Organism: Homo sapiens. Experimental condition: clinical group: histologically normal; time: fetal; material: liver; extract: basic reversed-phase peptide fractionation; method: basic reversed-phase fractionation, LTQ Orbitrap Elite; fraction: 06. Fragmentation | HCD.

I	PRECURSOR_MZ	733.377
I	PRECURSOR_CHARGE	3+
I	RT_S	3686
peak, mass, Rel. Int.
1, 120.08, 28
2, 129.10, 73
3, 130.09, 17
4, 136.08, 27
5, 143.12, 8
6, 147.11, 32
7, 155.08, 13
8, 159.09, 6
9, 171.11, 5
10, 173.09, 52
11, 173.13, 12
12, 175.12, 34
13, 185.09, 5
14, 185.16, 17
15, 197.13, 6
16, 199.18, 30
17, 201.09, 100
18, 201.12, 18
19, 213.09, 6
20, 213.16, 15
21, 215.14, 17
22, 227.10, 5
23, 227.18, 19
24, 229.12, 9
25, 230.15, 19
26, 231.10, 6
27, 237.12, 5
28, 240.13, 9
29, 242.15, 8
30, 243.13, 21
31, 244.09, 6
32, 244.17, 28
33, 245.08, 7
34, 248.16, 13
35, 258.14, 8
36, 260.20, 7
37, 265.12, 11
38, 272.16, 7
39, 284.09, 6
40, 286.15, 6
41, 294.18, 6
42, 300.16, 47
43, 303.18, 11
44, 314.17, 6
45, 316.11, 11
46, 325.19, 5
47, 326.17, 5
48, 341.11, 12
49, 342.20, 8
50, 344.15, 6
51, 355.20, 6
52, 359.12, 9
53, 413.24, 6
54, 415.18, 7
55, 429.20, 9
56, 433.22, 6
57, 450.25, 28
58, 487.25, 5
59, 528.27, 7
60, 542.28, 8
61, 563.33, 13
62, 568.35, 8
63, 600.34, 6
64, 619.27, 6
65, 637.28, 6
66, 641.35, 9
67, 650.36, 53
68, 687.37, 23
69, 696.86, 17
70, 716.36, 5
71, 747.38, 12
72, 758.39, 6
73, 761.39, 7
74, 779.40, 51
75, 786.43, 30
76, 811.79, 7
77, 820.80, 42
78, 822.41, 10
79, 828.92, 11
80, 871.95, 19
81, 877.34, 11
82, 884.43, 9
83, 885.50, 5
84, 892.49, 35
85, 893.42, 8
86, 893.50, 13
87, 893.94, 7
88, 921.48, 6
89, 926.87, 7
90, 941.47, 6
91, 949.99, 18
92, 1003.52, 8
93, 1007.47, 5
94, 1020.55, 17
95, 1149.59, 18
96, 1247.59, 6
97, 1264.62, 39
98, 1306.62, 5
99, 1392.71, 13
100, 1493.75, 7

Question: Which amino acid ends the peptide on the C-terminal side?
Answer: Arginine (R).

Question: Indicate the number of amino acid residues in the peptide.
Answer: It has 18 residues.

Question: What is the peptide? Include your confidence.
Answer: AEVLEYTKDEQLESLFQR (prob. 99%)

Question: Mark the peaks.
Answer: 120.08 [Imm-F], 136.08 [Imm-Y], 173.09 [a2], 173.13 [int SL-CO], 175.12 [y1], 185.16 [int VL-CO], 201.09 [b2], 201.12 [int SL], 213.16 [int VL], 215.14 [int LE-CO], 229.12 [int EV], 230.15 [int TK], 237.12 [int YT-CO], 242.15 [int QL], 243.13 [int LE], 245.08 [int DE], 265.12 [int YT], 272.16 [a3], 286.15 [y2-NH3], 300.16 [b3], 303.18 [y2], 342.20 [int EVL], 413.24 [b4], 433.22 [y3-NH3], 450.25 [y3], 542.28 [b5], 563.33 [y4], 650.36 [y5], 696.86 [y11^2], 747.38 [y12^2], 761.39 [y6-H2O], 779.40 [y6], 828.92 [y13^2], 884.43 [y14-H2O^2], 892.49 [y7], 941.47 [y15-NH3^2], 949.99 [y15^2], 1003.52 [y8-NH3], 1020.55 [y8], 1149.59 [y9], 1247.59 [y10-NH3], 1264.62 [y10], 1306.62 [b11], 1392.71 [y11], 1493.75 [y12]

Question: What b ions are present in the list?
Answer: b2, b3, b4, b5 and b11.